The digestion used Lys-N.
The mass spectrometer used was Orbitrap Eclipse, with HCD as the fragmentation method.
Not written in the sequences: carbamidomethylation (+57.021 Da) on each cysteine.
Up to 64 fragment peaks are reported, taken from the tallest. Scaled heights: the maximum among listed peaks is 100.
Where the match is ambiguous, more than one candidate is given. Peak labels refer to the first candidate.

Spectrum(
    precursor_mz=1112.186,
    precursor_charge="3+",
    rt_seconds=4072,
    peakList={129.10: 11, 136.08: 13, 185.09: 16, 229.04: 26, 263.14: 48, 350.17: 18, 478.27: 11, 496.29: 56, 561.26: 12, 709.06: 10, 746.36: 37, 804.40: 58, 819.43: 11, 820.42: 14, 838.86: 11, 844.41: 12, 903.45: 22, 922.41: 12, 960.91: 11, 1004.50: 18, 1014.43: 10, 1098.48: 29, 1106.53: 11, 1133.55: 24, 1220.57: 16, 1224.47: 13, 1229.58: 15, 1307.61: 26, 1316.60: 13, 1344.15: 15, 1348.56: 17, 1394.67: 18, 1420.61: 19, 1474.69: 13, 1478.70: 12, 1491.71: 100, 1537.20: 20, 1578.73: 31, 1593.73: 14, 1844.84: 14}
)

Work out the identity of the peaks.
1491.71,y(14)
804.40,y(7)
496.29,b(5)
263.14,y(2)
746.36,y(14) 2+
1578.73,y(15)
1307.61,y(12)
1133.55,y(10)
1004.50,y(9)
350.17,y(3)
1394.67,y(13)
1220.57,y(11)
185.09,int SP
1593.73,b(15)
136.08,Imm-Y
1474.69,y(14)-NH3
561.26,y(5)
1478.70,b(14)
922.41,b(17) 2+
478.27,b(5)-H2O
819.43,b(8)

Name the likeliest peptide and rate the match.
KAQPAPPELNSESEDYSPSSSETVRSPNSPF
ID confidence: 99%

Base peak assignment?
What appears at m/z 1491.71 is y(14), namely the last 14 residues (PSSSETVRSPNSPF), charge 1+.

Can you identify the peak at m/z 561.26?
m/z 561.26 represents y(5), namely the last 5 residues (PNSPF), charge 1+.

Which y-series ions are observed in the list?
y2, y3, y5, y7, y9, y10, y11, y12, y13, y14 and y15.